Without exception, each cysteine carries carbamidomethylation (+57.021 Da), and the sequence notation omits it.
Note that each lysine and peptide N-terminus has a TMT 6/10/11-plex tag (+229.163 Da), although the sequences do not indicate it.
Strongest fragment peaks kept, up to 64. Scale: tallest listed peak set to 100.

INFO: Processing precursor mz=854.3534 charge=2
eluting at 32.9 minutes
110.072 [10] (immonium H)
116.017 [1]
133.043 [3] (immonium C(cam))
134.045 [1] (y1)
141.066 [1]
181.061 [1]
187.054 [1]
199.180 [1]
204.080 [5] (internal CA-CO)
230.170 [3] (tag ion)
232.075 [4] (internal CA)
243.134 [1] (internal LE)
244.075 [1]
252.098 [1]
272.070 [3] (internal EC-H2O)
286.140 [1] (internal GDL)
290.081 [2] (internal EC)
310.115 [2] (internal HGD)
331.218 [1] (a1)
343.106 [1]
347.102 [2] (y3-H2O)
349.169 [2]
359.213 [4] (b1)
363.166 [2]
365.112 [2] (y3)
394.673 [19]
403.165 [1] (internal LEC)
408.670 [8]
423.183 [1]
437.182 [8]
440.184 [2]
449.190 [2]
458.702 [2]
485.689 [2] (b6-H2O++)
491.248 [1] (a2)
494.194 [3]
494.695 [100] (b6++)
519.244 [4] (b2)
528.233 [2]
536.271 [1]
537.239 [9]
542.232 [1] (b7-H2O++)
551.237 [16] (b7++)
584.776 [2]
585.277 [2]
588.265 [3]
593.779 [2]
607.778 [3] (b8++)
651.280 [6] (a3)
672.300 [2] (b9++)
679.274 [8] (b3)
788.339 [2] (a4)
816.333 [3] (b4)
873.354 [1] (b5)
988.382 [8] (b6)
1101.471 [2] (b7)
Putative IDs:
1) ECCHGDLLECAD	99%
Modified residues: only the fixed ones
Calculated monoisotopic mass: 1706.6901 Da
Intensity explained: 72%
Cleavages seen: 10 of 11

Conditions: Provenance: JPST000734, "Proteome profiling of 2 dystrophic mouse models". The sample was taken from Mus musculus. The sample: strain: C57BL/6 background; material: tibialis anterior muscle; health: mixed: healthy and Duchenne muscular dystrophy models; time: 80 weeks of age; multiplexed genotypes: wild type, mdx, mdx52 (3 mice each); fraction: IEF fraction 12. Peptides were generated by digestion with trypsin. Fragmentation: HCD; instrument: Q Exactive.